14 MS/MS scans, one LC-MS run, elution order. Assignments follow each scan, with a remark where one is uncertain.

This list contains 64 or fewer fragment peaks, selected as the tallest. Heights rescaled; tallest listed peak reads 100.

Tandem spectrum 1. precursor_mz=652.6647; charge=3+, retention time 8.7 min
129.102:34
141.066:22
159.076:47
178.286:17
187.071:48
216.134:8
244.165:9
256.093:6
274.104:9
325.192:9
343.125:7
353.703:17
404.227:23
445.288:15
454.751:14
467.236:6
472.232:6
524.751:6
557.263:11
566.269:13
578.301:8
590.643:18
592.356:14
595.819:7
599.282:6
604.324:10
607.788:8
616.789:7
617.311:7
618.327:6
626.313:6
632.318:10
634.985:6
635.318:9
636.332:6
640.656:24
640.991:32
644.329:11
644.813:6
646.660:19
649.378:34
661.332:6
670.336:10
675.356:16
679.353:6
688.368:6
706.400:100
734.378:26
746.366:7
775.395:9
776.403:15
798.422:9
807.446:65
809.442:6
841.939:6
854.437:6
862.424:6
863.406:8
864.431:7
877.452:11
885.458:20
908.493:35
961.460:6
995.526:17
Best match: no reliable match

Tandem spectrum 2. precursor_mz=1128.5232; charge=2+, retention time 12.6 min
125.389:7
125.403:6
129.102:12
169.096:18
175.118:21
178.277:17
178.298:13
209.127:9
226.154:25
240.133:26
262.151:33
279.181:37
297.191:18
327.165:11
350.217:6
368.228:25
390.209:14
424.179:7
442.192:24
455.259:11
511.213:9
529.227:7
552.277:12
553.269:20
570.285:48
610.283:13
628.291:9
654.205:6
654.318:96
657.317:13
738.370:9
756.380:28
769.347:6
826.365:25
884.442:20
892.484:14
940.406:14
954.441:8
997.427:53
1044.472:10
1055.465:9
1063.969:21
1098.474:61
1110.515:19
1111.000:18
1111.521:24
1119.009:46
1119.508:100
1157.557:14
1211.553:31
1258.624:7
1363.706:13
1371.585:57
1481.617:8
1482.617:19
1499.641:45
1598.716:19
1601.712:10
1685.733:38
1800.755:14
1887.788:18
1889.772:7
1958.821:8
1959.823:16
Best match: not identified

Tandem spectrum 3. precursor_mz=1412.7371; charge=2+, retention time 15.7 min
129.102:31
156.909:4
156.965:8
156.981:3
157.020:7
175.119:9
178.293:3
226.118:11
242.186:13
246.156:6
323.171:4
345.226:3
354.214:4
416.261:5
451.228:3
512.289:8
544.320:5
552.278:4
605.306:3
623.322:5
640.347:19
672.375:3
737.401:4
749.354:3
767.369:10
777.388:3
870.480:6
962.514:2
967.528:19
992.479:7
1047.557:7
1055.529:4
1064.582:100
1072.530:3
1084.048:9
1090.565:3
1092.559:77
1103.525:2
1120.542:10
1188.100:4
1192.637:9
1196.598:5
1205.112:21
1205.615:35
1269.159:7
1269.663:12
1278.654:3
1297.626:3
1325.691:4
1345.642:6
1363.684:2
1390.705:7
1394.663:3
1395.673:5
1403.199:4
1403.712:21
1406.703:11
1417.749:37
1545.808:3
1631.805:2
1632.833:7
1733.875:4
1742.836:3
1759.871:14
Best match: [Carbamyl]-MLKPQPPQQTSQPQQPPPTQQAVAR
Reliability: leaning
Other contenders: MLK[Carbamyl]PQPPQQTSQPQQPPPTQQAVAR [doubtful]
The site of the modification is ambiguous.
Fragment ions (first sequence): 175.119: y1, 246.156: y2, 345.226: y3, 416.261: y4, 544.320: y5, 672.375: y6, 870.480: y8, 967.528: y9, 1064.582: y10, 1417.749: y13, 1545.808: y14, 1733.875: y16, 1092.559: y20²⁺, 1269.159: y23²⁺, 1632.833: b14, 1205.112: b21²⁺, 1325.691: b24²⁺, 1047.557: y10-NH3, 1084.048: y20-NH3²⁺, 623.322: b5-H2O, 1742.836: b15-H2O, 1196.598: b21-NH3²⁺, 1403.712: precursor-H2O²⁺, 226.118: internal PQ, 242.186: internal LK, 323.171: internal PQP, 354.214: internal KPQ, 451.228: internal QPPQ, 552.278: internal PPQQT, 1205.615: b21²⁺ iso1, 1269.663: y23²⁺ iso1

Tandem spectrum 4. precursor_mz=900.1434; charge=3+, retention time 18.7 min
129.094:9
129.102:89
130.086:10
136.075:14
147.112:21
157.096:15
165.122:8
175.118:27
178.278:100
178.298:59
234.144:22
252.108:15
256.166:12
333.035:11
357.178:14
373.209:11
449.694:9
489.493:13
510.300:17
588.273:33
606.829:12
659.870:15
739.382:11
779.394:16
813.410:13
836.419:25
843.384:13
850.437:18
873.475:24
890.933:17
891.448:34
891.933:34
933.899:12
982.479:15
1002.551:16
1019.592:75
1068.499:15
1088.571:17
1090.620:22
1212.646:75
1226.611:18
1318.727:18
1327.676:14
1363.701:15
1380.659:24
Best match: [Carbamyl]-IVAERPGTNSTGPGPMAPPRAPGPLSK
Reliability: tentative
Fragment ions: 147.112: y1, 234.144: y2, 1019.592: y10, 510.300: y10²⁺, 1090.620: y11, 1318.727: y13, 659.870: y13²⁺, 157.096: b1, 256.166: b2, 1226.611: b12, 1380.659: b14, 739.382: b15²⁺, 130.086: y1-NH3, 1002.551: y10-NH3, 850.437: b8-NH3, 129.102: a1

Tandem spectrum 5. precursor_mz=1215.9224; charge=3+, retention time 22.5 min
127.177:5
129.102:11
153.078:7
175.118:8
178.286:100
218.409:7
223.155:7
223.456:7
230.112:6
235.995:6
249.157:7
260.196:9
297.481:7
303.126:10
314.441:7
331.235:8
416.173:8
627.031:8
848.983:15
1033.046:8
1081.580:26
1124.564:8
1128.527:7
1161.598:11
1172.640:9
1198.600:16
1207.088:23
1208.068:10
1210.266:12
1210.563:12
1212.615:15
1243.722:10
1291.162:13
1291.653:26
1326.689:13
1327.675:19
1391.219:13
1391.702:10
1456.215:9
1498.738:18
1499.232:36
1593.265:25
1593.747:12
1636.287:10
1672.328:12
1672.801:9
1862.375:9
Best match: SSQASGMSEQASATC[Carbamidomethyl]PPRDPEQVAELKQELTALK via the M+1 peak
Reliability: tentative
Other contenders: SSQASGMSEQ[Deamidated]ASATC[Carbamidomethyl]PPRDPEQVAELKQELTALK [doubtful]
Either deamidation, or the instrument picked a heavier isotope.
Fragment ions (first sequence): 260.196: y2, 331.235: y3, 1243.722: y11, 848.983: y15²⁺, 1081.580: y19²⁺, 1161.598: y20²⁺, 1291.162: y23²⁺, 1326.689: y24²⁺, 1498.738: y27²⁺, 1636.287: y30²⁺, 303.126: b3, 129.102: y1-H2O, 230.112: internal ASA, 416.173: internal SEQA, 1291.653: y23²⁺ iso1, 1499.232: y27²⁺ iso1

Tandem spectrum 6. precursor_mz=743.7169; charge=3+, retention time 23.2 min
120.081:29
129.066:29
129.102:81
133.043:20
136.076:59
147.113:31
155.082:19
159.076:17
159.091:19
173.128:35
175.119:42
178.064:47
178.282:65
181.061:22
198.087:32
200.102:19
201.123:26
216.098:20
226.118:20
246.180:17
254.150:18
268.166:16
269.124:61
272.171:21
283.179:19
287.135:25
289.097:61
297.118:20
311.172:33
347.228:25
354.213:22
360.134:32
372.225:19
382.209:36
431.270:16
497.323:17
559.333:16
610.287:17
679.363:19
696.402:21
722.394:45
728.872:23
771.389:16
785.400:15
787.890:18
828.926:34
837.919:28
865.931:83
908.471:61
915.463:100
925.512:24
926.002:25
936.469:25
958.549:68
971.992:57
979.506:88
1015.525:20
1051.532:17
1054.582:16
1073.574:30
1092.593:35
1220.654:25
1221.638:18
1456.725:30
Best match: AGASIVGVNCHFDPSVSLQTVK
Reliability: confident
Fragment ions: 147.113: y1, 246.180: y2, 347.228: y3, 958.549: y9, 1073.574: y10, 1220.654: y11, 679.363: y12²⁺, 787.890: y14²⁺, 865.931: y16²⁺, 915.463: y17²⁺, 971.992: y18²⁺, 1015.525: y19²⁺, 129.066: b2, 200.102: b3, 287.135: b4, 129.102: y1-H2O, 269.124: b4-H2O, 382.209: b5-H2O, 198.087: internal GAS-H2O, 216.098: internal GAS, 120.081: F immonium

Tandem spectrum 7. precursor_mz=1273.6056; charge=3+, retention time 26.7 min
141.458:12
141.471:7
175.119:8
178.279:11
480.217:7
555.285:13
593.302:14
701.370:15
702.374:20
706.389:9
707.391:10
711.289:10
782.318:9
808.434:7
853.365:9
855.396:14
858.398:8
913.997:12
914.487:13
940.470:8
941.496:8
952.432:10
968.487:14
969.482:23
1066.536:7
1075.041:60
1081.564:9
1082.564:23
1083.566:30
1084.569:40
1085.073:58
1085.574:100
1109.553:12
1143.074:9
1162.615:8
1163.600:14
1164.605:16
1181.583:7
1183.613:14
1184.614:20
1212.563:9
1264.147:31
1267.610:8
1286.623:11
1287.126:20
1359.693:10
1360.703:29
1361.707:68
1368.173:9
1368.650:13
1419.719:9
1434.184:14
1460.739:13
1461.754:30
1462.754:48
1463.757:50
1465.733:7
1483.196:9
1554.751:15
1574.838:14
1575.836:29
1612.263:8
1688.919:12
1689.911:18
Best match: ALC[Carbamidomethyl]NHDAAVMYPN[Deamidated]PDPLETQSGVLDFYGQRPWR
Reliability: fairly confident
Fragment ions: 175.119: y1, 555.285: y8²⁺, 1075.041: y18²⁺, 1287.126: y22²⁺, 1368.650: y23²⁺, 1434.184: y24²⁺, 1554.751: y27²⁺, 1612.263: y28²⁺, 711.289: b6, 853.365: b8, 952.432: b9, 1419.719: y11-NH3, 1066.536: y18-NH3²⁺

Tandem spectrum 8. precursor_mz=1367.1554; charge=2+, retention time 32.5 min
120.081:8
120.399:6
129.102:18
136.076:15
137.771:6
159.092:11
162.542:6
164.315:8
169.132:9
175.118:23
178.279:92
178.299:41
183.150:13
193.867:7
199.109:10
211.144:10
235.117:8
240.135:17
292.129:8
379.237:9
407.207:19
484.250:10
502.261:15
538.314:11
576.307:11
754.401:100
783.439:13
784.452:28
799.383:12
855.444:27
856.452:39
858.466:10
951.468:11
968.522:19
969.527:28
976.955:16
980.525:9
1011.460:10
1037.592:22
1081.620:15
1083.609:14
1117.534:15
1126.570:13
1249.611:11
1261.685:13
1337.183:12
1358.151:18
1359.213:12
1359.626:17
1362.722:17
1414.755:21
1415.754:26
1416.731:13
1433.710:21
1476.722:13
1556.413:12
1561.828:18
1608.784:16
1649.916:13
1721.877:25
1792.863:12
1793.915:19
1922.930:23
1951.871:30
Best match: FGSVQEYEAC[Carbamidomethyl]FGQ[Deamidated]FILTPHIMTR via the M+1 peak
Reliability: fairly confident
Fragment ions: 175.118: y1, 407.207: y3, 754.401: y6, 855.444: y7, 968.522: y8, 1081.620: y9, 1414.755: y12, 1561.828: y13, 1721.877: y14, 1792.863: y15, 292.129: b3, 1011.460: b9, 1358.151: precursor-NH3²⁺, 120.081: F immonium, 136.076: Y immonium, 856.452: y7 iso1, 969.527: y8 iso1, 1415.754: y12 iso1

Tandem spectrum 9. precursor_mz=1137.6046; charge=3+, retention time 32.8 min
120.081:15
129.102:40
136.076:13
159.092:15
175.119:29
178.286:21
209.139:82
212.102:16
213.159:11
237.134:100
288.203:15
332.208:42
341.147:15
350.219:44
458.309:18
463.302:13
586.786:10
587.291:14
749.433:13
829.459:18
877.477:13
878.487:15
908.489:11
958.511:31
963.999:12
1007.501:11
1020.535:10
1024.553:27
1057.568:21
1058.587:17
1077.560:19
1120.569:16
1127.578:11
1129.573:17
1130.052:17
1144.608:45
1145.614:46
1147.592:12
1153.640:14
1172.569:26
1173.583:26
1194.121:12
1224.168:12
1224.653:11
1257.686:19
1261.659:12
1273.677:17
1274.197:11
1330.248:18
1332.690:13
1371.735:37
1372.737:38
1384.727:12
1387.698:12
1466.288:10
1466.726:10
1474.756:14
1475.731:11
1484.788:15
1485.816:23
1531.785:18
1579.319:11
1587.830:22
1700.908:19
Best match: HVILGTQQFKPNEFASQ[Deamidated]INLSVENAWGILR
Reliability: tentative
Other contenders: HVILGTQQFKPN[Deamidated]EFASQINLSVENAWGILR [doubtful]; HVILGTQQ[Deamidated]FKPNEFASQINLSVENAWGILR [doubtful]
The site of the modification is ambiguous.
Fragment ions (first sequence): 175.119: y1, 288.203: y2, 458.309: y4, 829.459: y7, 958.511: y8, 1057.568: y9, 1144.608: y10, 1257.686: y11, 1371.735: y12, 1700.908: y15, 1130.052: y20²⁺, 1194.121: y21²⁺, 1474.756: y26²⁺, 1587.830: y28²⁺, 237.134: b2, 350.219: b3, 463.302: b4, 749.433: b7, 877.477: b8, 1024.553: b9, 963.999: b17²⁺, 1020.535: b18²⁺, 1077.560: b19²⁺, 1127.578: y10-NH3, 1579.319: y28-NH3²⁺, 332.208: b3-H2O, 209.139: a2, 212.102: internal PN, 213.159: internal VI, 341.147: internal PNE, 120.081: F immonium, 159.092: W immonium, 1145.614: y10 iso1, 1372.737: y12 iso1

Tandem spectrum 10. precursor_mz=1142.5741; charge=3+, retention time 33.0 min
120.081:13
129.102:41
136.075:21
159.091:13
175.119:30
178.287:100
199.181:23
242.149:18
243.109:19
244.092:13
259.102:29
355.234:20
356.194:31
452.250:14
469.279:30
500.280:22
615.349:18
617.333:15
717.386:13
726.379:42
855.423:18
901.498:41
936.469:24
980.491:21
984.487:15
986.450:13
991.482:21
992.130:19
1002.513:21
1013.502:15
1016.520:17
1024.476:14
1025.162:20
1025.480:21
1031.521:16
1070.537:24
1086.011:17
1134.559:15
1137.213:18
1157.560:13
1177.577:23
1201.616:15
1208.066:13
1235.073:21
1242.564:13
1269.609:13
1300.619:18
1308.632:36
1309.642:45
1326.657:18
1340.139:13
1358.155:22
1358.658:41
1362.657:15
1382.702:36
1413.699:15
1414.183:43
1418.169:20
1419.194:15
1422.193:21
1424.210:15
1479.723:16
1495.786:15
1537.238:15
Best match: ILQNIQVFDFTFSPEEMKQLDALNKNWR via the M+1 peak
Reliability: leaning
Other contenders: ILQN[Deamidated]IQVFDFTFSPEEMKQLDALNKNWR [doubtful]; ILQNIQ[Deamidated]VFDFTFSPEEMKQLDALNKNWR [doubtful]
Either deamidation, or the instrument picked a heavier isotope.
Fragment ions (first sequence): 175.119: y1, 717.386: y5, 901.498: y7, 1016.520: y8, 936.469: y15²⁺, 1177.577: y19²⁺, 1235.073: y20²⁺, 1308.632: y21²⁺, 1358.155: y22²⁺, 1422.193: y23²⁺, 355.234: b3, 469.279: b4, 1413.699: y23-NH3²⁺, 452.250: b4-NH3, 1201.616: b10-NH3, 199.181: a2, 356.194: internal LQN, 120.081: F immonium, 159.091: W immonium, 1358.658: y22²⁺ iso1

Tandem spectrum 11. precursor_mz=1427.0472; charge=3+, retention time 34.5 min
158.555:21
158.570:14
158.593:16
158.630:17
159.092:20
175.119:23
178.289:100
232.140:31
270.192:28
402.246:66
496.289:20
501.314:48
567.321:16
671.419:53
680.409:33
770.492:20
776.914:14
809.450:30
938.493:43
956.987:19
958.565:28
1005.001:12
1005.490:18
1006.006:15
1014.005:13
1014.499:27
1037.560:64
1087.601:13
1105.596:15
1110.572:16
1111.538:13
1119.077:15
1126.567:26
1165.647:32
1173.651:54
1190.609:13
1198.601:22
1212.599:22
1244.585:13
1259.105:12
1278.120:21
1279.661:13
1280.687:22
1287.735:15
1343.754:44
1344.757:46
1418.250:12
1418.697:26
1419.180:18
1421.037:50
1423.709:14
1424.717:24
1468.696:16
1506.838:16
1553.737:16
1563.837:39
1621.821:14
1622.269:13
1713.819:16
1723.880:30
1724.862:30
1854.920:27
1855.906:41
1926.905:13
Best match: RLPEAIEEVKN[Deamidated]GGWSSWSPLWMC[Carbamidomethyl]GYGLSQSTVGIVGLGR via the M+1 peak
Reliability: fairly confident
Fragment ions: 175.119: y1, 232.140: y2, 402.246: y4, 501.314: y5, 671.419: y7, 770.492: y8, 958.565: y10, 1173.651: y12, 1343.754: y14, 1506.838: y15, 1563.837: y16, 1723.880: y17, 1854.920: y18, 270.192: b2, 496.289: b4, 567.321: b5, 680.409: b6, 809.450: b7, 938.493: b8, 1037.560: b9, 1165.647: b10, 1280.687: b11, 1014.499: b18²⁺, 1212.599: b21²⁺, 1278.120: b22²⁺, 1005.490: b18-H2O²⁺, 1421.037: precursor-NH3³⁺, 159.092: W immonium, 1344.757: y14 iso1

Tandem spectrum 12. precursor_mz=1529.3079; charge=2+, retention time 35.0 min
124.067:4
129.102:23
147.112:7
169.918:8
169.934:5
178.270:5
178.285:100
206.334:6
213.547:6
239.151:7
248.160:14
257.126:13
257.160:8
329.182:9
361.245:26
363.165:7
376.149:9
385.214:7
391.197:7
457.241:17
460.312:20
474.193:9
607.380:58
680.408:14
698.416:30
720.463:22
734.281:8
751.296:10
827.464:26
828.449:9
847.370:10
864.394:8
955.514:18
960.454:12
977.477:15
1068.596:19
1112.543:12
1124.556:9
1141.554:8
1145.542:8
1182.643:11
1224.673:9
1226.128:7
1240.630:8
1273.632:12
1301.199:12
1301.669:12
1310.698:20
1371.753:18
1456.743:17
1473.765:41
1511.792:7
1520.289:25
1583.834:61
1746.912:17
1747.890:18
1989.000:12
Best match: TVQQKLEQLNQYPDFNNYLIFVLTK via the M+1 peak
Reliability: confident
Fragment ions: 147.112: y1, 248.160: y2, 361.245: y3, 460.312: y4, 607.380: y5, 720.463: y6, 1371.753: y11, 1583.834: y13, 1746.912: y14, 1989.000: y16, 329.182: b3, 457.241: b4, 698.416: b6, 827.464: b7, 955.514: b8, 1068.596: b9, 1182.643: b10, 1310.698: b11, 1473.765: b12, 1112.543: b18²⁺, 129.102: y1-H2O, 680.408: b6-H2O, 1456.743: b12-NH3, 1520.289: precursor-NH3²⁺, 257.160: internal QK, 376.149: internal YPD, 391.197: internal NYL

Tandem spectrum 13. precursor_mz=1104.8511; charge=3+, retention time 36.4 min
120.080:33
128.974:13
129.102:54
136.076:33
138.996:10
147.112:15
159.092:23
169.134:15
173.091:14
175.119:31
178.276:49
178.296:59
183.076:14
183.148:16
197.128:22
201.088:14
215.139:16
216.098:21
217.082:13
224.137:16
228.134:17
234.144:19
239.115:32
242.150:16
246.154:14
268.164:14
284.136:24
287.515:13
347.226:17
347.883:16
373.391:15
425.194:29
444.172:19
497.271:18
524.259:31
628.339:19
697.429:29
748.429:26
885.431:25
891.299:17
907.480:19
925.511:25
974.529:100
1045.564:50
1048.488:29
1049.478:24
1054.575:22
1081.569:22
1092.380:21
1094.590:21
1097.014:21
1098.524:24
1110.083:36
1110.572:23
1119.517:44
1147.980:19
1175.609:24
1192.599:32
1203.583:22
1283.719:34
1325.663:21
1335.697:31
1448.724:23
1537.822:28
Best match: THWVVDFYAPWC[Carbamidomethyl]GPC[Carbamidomethyl]QNFAPEFELLAR via the M+2 peak
Reliability: fairly confident
Fragment ions: 175.119: y1, 246.154: y2, 748.429: y6, 974.529: y8, 1045.564: y9, 239.115: b2, 425.194: b3, 524.259: b4, 885.431: b7, 1048.488: b8, 1119.517: b9, 1175.609: y10-NH3, 1098.524: precursor-NH3³⁺, 444.172: internal PWC[Carbamidomethyl], 120.080: F immonium, 136.076: Y immonium, 159.092: W immonium

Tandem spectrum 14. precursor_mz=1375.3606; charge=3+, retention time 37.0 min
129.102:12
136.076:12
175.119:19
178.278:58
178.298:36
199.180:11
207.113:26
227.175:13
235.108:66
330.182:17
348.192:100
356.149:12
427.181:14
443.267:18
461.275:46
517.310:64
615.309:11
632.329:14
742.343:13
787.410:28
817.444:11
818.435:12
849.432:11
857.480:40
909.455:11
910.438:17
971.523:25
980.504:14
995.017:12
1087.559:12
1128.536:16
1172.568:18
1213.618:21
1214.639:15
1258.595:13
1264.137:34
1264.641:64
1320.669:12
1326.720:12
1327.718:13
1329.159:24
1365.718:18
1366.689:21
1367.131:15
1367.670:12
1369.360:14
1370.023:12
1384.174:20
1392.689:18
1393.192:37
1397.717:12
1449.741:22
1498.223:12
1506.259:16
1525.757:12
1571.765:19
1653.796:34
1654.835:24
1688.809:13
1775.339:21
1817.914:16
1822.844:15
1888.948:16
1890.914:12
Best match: SFLLLGDAYMNIQEPEEAIVAYEQALNQNPKDGTLAR via the M+2 peak
Reliability: confident
Fragment ions: 175.119: y1, 517.310: y5, 632.329: y6, 857.480: y8, 971.523: y9, 1213.618: y11, 1326.720: y12, 1654.835: y15, 1817.914: y16, 909.455: y16²⁺, 1888.948: y17, 1264.137: y23²⁺, 1392.689: y25²⁺, 1506.259: y27²⁺, 1571.765: y28²⁺, 1688.809: y30²⁺, 235.108: b2, 348.192: b3, 461.275: b4, 817.444: b8, 980.504: b9, 615.309: y6-NH3, 1384.174: y25-NH3²⁺, 330.182: b3-H2O, 443.267: b4-H2O, 1320.669: b12-H2O, 207.113: a2, 199.180: internal LL-CO, 227.175: internal LL, 427.181: internal PEEA, 136.076: Y immonium, 1264.641: y23²⁺ iso1, 1327.718: y12 iso1, 1393.192: y25²⁺ iso1

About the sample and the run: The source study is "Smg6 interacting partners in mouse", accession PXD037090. The sample was prepared from Mus musculus. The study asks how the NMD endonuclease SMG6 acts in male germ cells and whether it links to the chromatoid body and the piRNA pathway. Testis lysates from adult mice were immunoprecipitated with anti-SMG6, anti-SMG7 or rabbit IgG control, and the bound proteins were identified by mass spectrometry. Protease used: trypsin. Acquired on LTQ Orbitrap Elite with HCD.